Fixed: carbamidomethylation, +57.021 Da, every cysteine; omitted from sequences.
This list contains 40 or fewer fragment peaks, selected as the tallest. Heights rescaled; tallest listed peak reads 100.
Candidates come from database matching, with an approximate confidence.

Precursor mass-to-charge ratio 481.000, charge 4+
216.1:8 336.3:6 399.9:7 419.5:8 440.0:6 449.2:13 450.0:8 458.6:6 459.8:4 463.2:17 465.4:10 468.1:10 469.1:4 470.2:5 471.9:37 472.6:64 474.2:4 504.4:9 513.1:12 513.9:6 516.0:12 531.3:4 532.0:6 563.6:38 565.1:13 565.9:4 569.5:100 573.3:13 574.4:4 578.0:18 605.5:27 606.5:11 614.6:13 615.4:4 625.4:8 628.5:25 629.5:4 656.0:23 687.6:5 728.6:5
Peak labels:
* 399.9 = y7^2
* 578.0 = y10^2 +EQV
* 628.5 = y11^2 +T
* 419.5 = y11^3
* 728.6 = y13^2 +SL
* 569.5 = y15^3 +IH
* 216.1 = b2 +SQ
* 513.1 = b9^2 or y9^2
Peptide call: SQIHSLTEQVSHLEANK - confident, 99%
Chemical formula: C81H133N25O29; Calculated mass: 1919.9701 Da; Cleavages seen: 5 of 16; Measured neutral mass: 1919.971 Da; Order not shown by the fragments: S1-Q2, I3-H4, S5-L6, E8-V10, S11-K17

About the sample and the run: Sample: Magallana gigas. Experimental condition: material: gill mitochondria; extract: phosphoprotein-enriched mitochondrial proteins. Digestion of the proteins employed trypsin. Fragments were measured at unit resolution, so match them within 0.5 m/z.